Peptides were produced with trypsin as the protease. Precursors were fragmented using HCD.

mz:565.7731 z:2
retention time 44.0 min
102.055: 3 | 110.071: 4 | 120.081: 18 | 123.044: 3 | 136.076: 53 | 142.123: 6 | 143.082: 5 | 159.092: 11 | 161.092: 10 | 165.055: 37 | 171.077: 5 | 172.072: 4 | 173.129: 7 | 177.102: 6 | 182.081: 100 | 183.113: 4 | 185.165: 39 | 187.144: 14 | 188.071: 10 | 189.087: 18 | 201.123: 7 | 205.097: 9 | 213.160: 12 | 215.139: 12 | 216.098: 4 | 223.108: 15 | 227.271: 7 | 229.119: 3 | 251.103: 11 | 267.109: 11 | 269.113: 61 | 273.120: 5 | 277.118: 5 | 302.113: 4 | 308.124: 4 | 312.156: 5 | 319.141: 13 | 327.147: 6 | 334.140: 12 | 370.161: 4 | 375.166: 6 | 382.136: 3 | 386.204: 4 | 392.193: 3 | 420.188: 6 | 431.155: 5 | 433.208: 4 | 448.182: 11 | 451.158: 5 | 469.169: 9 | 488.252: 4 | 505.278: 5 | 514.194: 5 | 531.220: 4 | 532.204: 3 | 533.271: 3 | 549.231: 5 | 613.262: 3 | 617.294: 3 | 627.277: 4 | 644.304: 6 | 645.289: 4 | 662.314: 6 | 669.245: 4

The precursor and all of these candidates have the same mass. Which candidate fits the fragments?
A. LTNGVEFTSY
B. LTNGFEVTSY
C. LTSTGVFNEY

B
b and y ions matched in the spectrum: 5 for A, 7 for B and 2 for C.

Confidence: 99%
Interpreted peaks: imm(E) 102.055; imm(F) 120.081; imm(Y) 136.076; internal TS-28 161.092; internal TS-18 171.077; internal NG 172.072; internal VT-28 173.129; internal GF-28 177.102; y(1) 182.081; internal VT-18 183.113; a(2) 187.144; internal TS 189.087; internal VT 201.123; internal GF 205.097; b(2) 215.139; internal TN 216.098; internal EV 229.119; y(2)-18 251.103; y(2) 269.113; internal TNG 273.120; internal FE 277.118; b(3)-17 312.156; internal NGF 319.141; internal GFE 334.140; y(3) 370.161; b(4) 386.204; internal TNGF 420.188; internal GFEV 433.208; internal NGFE 448.182; a(5) 505.278; b(5) 533.271; b(6)-18 644.304; b(6)-17 645.289; b(6) 662.314